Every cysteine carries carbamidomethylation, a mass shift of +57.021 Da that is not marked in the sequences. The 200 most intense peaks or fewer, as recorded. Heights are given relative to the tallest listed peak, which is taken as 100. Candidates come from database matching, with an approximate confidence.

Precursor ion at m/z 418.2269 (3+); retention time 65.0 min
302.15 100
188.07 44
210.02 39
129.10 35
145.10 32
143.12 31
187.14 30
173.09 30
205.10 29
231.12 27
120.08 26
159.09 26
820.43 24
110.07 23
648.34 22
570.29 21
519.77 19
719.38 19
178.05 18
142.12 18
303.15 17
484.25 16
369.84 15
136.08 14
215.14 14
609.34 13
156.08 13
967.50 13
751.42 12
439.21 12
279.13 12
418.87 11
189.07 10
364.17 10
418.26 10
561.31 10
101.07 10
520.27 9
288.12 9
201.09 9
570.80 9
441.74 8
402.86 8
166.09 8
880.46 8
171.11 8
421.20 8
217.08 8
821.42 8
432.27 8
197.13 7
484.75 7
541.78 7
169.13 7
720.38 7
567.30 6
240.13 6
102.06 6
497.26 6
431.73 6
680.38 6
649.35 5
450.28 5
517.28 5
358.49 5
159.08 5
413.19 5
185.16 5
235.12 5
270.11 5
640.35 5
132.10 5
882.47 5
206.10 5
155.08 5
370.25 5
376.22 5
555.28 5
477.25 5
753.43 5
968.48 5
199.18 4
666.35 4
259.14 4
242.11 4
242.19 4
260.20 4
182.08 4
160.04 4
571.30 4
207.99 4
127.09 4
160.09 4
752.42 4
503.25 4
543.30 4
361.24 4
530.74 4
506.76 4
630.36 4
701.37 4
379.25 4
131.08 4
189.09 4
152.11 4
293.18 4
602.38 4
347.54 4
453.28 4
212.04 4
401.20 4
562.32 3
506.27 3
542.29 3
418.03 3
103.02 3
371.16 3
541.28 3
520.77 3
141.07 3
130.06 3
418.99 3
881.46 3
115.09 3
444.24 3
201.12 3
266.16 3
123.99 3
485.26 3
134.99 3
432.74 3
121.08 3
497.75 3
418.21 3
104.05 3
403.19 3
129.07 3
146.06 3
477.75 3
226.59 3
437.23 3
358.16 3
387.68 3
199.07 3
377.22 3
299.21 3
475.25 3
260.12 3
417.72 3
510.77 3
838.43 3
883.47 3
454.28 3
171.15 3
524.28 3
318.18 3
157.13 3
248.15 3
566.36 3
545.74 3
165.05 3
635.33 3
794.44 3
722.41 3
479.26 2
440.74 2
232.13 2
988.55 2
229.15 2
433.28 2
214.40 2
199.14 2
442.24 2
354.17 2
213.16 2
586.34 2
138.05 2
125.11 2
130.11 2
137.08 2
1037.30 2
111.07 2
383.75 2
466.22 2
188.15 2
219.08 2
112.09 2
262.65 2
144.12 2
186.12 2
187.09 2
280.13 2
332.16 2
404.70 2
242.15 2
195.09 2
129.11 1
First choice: ITASEALKHPW (very strong)
Modified residues: none
Calculated monoisotopic mass: 1251.6612 Da
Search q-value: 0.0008
Protein match: Calcium/calmodulin-dependent protein kinase type II subunit delta (CAMK2D, Q13557)
Protein positions: 261-271
Neutral mass: 1251.659 Da
Residues the ladder does not order: none
Fragment matches: 102.06 = immonium E | 110.07 = immonium H | 111.07 = immonium H isotope | 159.09 = immonium W | 160.09 = immonium W isotope | 187.09 = y1-H2O | 187.14 = a2 | 188.15 = a2 isotope | 197.13 = b2-H2O | 205.10 = y1 | 206.10 = y1 isotope | 215.14 = b2 | 242.11 = internal TAS-H2O | 260.12 = internal TAS | 270.11 = internal ASE-H2O | 288.12 = internal ASE | 302.15 = y2 | 303.15 = y2 isotope | 376.22 = y6++ | 379.25 = internal LKH | 401.20 = internal SEAL | 421.20 = y3-H2O | 431.73 = y7-H2O++ | 439.21 = y3 | 440.74 = y7++ | 450.28 = internal ALKH | 475.25 = y8-H2O++ | 484.25 = y8++ | 484.75 = y8++ isotope | 485.26 = y8++ 2nd isotope | 510.77 = y9-H2O++ | 519.77 = y9++ | 520.27 = y9++ isotope | 555.28 = b6-H2O | 567.30 = y4 | 570.29 = y10++ | 570.80 = y10++ isotope | 571.30 = y10++ 2nd isotope | 680.38 = y5 | 751.42 = y6 | 880.46 = y7 | 881.46 = y7 isotope | 967.50 = y8

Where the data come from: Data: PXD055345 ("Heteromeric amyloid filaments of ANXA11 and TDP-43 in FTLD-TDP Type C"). The sample was sourced from Homo sapiens. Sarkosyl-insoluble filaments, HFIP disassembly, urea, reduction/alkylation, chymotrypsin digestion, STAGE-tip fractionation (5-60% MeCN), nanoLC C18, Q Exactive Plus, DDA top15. The sample: material: prefrontal cortex, sarkosyl-insoluble filament extract; clinical group: FTLD-TDP type C; extract: sarkosyl-insoluble, chymotrypsin digest; fraction: 4. The enzyme used for digestion was chymotrypsin. Instrument: Q Exactive Plus, HCD.